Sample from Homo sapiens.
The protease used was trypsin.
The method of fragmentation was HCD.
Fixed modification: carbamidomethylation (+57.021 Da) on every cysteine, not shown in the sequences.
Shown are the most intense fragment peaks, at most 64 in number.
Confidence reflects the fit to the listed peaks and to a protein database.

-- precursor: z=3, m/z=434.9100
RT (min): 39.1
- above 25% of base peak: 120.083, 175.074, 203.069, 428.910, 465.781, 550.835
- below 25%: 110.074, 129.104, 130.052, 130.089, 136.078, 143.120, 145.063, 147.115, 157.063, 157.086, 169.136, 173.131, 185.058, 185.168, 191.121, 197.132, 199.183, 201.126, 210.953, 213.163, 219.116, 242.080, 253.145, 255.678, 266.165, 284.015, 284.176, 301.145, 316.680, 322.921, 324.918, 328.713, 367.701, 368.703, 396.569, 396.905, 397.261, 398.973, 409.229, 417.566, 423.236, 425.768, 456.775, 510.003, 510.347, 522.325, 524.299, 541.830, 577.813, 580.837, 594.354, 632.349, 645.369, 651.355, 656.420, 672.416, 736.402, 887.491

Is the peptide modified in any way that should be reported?
Nope.

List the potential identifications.
DSGLYKELLHK (very high, 99%)

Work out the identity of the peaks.
147.12 y1, 284.18 y2, 397.26 y3, 510.35 y4, 255.68 y4^2+, 465.78 y7^2+, 522.33 y8^2+, 550.84 y9^2+, 594.35 y10^2+, 396.57 y10^3+, 203.07 b2, 129.10 y1-H2O, 130.09 y1-NH3, 266.17 y2-H2O, 456.78 y7-H2O^2+, 541.83 y9-H2O^2+, 185.06 b2-H2O, 242.08 b3-H2O, 175.07 a2, 428.91 precursor-H2O^3+, 145.06 internal SG, 110.07 H immonium, 136.08 Y immonium, 396.91 y10^3+ 13C